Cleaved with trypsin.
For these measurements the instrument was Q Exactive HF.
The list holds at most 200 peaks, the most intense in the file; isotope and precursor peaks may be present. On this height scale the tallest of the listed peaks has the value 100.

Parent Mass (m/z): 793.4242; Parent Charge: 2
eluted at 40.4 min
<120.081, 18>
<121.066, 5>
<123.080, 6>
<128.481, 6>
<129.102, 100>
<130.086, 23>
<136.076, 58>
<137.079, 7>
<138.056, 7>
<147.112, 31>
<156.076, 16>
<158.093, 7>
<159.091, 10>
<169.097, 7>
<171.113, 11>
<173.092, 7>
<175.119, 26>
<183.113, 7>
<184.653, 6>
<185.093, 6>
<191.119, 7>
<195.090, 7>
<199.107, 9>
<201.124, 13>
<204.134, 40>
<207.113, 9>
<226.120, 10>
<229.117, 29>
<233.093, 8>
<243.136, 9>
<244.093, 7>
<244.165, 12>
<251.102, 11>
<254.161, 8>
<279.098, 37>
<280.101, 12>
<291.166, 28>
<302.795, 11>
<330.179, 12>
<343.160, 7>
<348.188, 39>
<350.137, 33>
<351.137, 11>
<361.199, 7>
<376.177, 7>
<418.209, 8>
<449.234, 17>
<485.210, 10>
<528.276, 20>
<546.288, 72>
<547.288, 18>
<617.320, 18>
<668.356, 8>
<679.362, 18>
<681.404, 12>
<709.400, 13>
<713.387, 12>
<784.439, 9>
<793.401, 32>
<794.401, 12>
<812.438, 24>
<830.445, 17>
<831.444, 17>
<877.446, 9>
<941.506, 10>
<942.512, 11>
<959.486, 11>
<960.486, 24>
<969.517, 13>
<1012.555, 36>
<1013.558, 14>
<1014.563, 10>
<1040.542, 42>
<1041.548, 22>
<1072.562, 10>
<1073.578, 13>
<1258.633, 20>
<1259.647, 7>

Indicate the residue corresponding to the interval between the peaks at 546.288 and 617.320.
The gap amounts to 71.032; the matching residue is alanine (A) at residue mass 71.037.

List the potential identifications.
1. IDVPRQPYAPTGSGK (secure, 99%)

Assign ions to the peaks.
y1-H2O 129.102 | y1-NH3 130.086 | imm. Y 136.076 | imm. Y M+1 137.079 | y1 147.112 | int(AP) 169.097 | int(PT-CO) 171.113 | int(PT) 199.107 | a2 201.124 | y2 204.134 | int(QP) 226.120 | b2 229.117 | int(PR) 254.161 | y3 291.166 | y4-H2O 330.179 | int(PTGS) 343.160 | y4 348.188 | y5 449.234 | y6-H2O 528.276 | y6 546.288 | y6 M+1 547.288 | y7 617.320 | y13++ 679.362 | a6 681.404 | b6 709.400 | y9 877.446 | b8 969.517 | a9 1012.555 | a9 M+1 1013.558 | a9 M+2 1014.563 | b9 1040.542 | b9 M+1 1041.548 | y12 1258.633 | y12 M+1 1259.647